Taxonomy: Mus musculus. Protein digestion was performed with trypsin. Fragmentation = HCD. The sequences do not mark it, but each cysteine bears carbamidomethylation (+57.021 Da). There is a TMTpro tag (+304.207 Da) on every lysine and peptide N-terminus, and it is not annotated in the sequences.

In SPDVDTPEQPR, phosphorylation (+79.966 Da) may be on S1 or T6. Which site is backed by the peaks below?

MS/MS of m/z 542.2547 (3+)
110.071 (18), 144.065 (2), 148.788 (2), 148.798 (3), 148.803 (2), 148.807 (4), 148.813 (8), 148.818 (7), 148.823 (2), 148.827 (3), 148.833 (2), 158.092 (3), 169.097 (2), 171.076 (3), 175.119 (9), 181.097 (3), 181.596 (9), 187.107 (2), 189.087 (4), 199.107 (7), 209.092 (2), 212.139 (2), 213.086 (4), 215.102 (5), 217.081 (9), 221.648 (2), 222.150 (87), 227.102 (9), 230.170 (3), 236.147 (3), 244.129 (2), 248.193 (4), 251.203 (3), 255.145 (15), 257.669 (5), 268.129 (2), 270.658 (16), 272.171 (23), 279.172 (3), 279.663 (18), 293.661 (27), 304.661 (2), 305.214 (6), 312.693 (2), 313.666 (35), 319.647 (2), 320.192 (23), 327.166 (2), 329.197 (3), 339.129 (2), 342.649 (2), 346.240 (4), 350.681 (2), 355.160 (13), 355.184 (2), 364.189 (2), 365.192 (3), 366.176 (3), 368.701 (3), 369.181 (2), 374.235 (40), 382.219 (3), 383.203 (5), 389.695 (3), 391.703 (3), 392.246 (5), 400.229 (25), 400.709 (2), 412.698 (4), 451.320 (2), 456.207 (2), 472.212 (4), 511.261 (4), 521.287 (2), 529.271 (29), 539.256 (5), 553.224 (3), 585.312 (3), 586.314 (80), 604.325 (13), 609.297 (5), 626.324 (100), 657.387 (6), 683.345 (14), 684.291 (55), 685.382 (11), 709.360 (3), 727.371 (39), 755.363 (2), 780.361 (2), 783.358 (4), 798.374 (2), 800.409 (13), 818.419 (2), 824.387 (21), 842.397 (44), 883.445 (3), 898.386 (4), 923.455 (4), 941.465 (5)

Ion evidence (b3 at 684.291, y6 at 727.371 and y7 at 842.397) fits S1, not T6. It sits on S1: S(ph)PDVDTPEQPR.

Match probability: 99%
Fragment matches:
- 175.119: y1
- 272.171: y2
- 400.229: y3
- 529.271: y4
- 626.324: y5
- 313.666: y5^2
- 727.371: y6
- 364.189: y6^2
- 842.397: y7
- 941.465: y8
- 472.212: b1
- 684.291: b3
- 783.358: b4
- 898.386: b5
- 158.092: y1-17
- 255.145: y2-17
- 382.219: y3-18
- 383.203: y3-17
- 511.261: y4-18
- 609.297: y5-17
- 304.661: y5-18^2
- 709.360: y6-18
- 355.184: y6-18^2
- 824.387: y7-18
- 412.698: y7-18^2
- 923.455: y8-18
- 586.314: b3-98
- 685.382: b4-98
- 800.409: b5-98
- 755.363: a4
- 181.097: int TP-18
- 187.107: int DV-28
- 189.087: int DT-28
- 199.107: int TP
- 209.092: int PE-18
- 213.086: int PD
- 215.102: int DV
- 217.081: int DT
- 227.102: int PE
- 355.160: int PEQ
- 456.207: int TPEQ
- 305.214: whole tag